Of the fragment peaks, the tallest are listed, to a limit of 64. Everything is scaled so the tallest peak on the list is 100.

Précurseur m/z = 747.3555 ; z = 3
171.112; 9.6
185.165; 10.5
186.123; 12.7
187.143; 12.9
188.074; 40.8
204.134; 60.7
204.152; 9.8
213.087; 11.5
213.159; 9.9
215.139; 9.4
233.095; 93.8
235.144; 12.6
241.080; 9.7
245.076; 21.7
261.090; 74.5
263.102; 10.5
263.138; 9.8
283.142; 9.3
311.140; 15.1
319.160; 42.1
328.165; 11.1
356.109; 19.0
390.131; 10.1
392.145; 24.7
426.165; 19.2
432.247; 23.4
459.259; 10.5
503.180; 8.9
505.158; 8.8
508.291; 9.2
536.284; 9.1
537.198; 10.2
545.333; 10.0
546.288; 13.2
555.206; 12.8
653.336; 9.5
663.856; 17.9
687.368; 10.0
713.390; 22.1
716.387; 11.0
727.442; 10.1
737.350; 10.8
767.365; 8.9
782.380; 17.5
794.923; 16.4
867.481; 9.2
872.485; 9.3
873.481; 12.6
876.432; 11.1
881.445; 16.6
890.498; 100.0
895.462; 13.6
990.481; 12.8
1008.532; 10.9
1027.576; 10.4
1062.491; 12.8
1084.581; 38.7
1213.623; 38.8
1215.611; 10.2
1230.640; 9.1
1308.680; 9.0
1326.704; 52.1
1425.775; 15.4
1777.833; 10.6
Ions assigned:
| m/z | ion |
|---|---|
| 204.134 | y2 +GK |
| 319.160 | y3 +D |
| 432.247 | y4 +I |
| 545.333 | y5 +I |
| 890.498 | y8 +PTF |
| 1084.581 | y10 +GH |
| 1213.623 | y11 +E |
| 1326.704 | y12 +L |
| 663.856 | y12++ |
| 1425.775 | y13 +V |
| 713.390 | y13++ |
| 794.923 | y14++ +Y |
| 990.481 | y17++ +EDF |
| 261.090 | b2 +ME |
| 390.131 | b3 +E |
| 505.158 | b4 +D |
| 186.123 | y2-H2O |
| 872.485 | y8-H2O |
| 873.481 | y8-NH3 |
| 1308.680 | y12-H2O |
| 233.095 | a2 |
| 185.165 | internal VL-CO |
| 213.159 | internal VL |
| 235.144 | internal YV-CO |
| 245.076 | internal ED |
| 263.102 | internal DF |
| 263.138 | internal YV |
| 283.142 | internal FY-CO |
| 311.140 | internal FY |
| 392.145 | internal EDF |
| 426.165 | internal DFY |
| 459.259 | internal PTFI |
| 555.206 | internal EDFY |
| 687.368 | internal PTFIID |
Best hit: MEEDFYVLEGHPTFIIDGK
Assignment confidence: 0.99
Molecular formula: C103H150N22O32S
Calculated mass: 2239.0507 Da
Precursor error: -2.7 ppm
Matched intensity: 70%
Bond coverage: 13 of 18
Order not shown by the fragments: M1-E2, G10-H11, P12-F14, G18-K19

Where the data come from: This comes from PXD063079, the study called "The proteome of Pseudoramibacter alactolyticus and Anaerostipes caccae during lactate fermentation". The study's record names Anaerostipes caccae and Pseudoramibacter alactolyticus. Experimental condition: material: cells; time: mid-exponential phase. Proteolysis: trypsin. These are HCD spectra acquired on Q Exactive.